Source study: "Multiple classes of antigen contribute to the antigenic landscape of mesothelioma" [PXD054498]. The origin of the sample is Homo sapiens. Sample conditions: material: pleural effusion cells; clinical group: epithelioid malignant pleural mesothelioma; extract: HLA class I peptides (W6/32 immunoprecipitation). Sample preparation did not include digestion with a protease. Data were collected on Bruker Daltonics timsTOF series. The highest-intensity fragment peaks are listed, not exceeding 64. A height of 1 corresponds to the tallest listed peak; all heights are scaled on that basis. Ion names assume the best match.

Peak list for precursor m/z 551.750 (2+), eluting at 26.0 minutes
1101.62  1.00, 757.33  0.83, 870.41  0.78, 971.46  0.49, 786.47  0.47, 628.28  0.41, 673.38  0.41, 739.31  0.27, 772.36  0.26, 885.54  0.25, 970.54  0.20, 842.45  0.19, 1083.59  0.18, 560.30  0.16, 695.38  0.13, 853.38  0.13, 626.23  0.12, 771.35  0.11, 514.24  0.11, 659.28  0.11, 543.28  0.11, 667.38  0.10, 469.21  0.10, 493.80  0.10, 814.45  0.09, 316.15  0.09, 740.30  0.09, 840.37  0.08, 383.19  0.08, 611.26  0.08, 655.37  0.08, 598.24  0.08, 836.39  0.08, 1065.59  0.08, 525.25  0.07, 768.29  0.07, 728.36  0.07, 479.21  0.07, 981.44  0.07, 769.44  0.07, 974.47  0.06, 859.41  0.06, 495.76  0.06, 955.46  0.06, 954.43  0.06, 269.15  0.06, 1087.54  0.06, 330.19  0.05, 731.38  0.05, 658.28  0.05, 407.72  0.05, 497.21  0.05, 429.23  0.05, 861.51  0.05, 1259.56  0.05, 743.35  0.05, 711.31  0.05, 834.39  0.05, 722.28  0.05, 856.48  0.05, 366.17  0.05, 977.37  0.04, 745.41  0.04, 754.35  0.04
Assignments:
m/z 269.15: y_2
m/z 514.24: y_4
m/z 628.28: y_5
m/z 757.33: y_6
m/z 870.41: y_7
m/z 971.46: y_8
m/z 366.17: y_3-17
m/z 497.21: y_4-17
m/z 611.26: y_5-17
m/z 739.31: y_6-18
m/z 740.30: y_6-17
m/z 853.38: y_7-17
m/z 954.43: y_8-17
Possible sequences:
  MTIENMNHL (very high, 99%)
PTMs: none
Chemical formula: C45H75N13O15S2
Protein: Mini-chromosome maintenance complex-binding protein (MCMBP, Q9BTE3)
Position in protein: 422-430
Observed mass: 1101.485 Da